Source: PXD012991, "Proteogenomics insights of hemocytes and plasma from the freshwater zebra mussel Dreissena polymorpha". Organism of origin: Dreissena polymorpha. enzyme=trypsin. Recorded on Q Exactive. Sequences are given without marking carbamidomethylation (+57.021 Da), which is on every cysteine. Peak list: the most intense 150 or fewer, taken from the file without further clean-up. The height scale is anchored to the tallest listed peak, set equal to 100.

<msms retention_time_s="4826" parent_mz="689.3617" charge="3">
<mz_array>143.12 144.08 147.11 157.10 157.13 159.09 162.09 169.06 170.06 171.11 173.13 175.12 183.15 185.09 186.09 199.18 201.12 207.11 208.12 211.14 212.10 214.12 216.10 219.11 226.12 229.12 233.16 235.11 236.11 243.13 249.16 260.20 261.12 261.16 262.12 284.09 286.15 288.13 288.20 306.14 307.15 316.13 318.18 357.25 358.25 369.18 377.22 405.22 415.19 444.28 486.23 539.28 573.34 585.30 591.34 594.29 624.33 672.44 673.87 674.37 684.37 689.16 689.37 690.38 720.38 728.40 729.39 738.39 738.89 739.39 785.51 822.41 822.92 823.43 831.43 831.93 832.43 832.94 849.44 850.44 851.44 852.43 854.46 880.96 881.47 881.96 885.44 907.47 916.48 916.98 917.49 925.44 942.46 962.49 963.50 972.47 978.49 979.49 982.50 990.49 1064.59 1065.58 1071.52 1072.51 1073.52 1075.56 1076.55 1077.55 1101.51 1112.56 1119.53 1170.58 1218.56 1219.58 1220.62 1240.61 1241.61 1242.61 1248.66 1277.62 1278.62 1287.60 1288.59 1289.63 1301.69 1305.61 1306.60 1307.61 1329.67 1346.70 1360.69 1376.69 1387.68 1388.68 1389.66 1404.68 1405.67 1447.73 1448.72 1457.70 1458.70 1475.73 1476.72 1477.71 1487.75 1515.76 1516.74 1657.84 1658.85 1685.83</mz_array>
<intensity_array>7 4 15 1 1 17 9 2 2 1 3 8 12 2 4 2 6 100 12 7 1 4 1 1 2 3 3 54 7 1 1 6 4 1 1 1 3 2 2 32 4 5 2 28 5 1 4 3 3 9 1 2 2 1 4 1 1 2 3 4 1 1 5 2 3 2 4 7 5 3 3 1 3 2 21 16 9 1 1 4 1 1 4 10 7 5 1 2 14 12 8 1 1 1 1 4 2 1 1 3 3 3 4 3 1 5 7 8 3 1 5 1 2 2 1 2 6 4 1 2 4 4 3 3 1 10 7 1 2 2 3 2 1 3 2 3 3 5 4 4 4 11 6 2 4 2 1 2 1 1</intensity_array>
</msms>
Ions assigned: 147.11 y1 +K; 260.20 y2 +L; 357.25 y3 +P; 444.28 y4 +S; 591.34 y5 +F; 849.44 y7 +EE; 624.33 y10(2+) +LRE; 673.87 y11(2+) +V; 738.39 y12(2+) +E; 831.43 y13(2+) +W; 880.96 y14(2+) +V; 916.48 y15(2+) +A; 235.11 b2 +SF; 306.14 b3 +A; 405.22 b4 +V; 1475.73 b12; 573.34 y5-18; 729.39 y12-18(2+); 822.92 y13-17(2+); 907.47 y15-18(2+); 288.13 b3-18; 1457.70 b12-18; 207.11 a2; 377.22 a4; 143.12 AV-28 internal; 157.10 SP-28 internal; 171.11 AV internal; 183.15 PL-28 internal; 185.09 SP internal; 201.12 EV-28 internal; 211.14 PL internal; 219.11 FA internal; 229.12 EV internal; 286.15 VW internal; 316.13 WE internal; 318.18 FAV internal; 415.19 VWE internal; 486.23 AVWE internal; 159.09 immonium W; 208.12 a2 iso1; 236.11 b2 iso1; 307.15 b3 iso1; 358.25 y3 iso1; 674.37 y11(2+) iso1; 738.89 y12(2+) iso1; 831.93 y13(2+) iso1; 832.43 y13(2+) iso2; 881.47 y14(2+) iso1; 916.98 y15(2+) iso1; 917.49 y15(2+) iso2; 1458.70 b12-18 iso1
Match: SFAVWEVLREEEFSPLK
Reliability: 99%
Alternative assignments: none
Theoretical neutral mass: 2065.0520 Da
Explained intensity: 66%
Bonds covered: 12 of 16
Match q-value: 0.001
Protein: UDP-N-acetylglucosamine diphosphorylase (DPMN_012763, A0A9D4N328)
Position in protein: 421-437
Organism: Dreissena polymorpha
Cleavage: one end was not made by the enzyme
Order taken from the database: S1-F2, L8-E10